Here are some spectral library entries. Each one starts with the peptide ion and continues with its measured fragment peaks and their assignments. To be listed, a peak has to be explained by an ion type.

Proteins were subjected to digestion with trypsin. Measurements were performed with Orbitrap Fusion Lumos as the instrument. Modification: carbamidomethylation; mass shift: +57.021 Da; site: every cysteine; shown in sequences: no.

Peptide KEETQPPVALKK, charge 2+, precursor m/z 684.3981
129.102	86	y1-H2O
130.086	8	y1-NH3
147.112	23	y1
240.134	12	b2-H2O
275.207	13	y2
365.219	9	internal-PPVA
369.177	5	b3-H2O
387.186	6	b3
388.291	5	y3
459.329	7	y4
478.301	16	internal-PPVAL
598.287	5	b5-H2O
599.268	7	b5-NH3
606.396	25	internal-PPVALK
616.291	22	b5
655.452	11	y6
752.501	100	y7
863.531	7	y8-NH3
909.466	10	b8
980.504	12	b9
1093.592	23	b10
1110.657	12	y10
1239.708	16	y11
Estimated confidence: 99%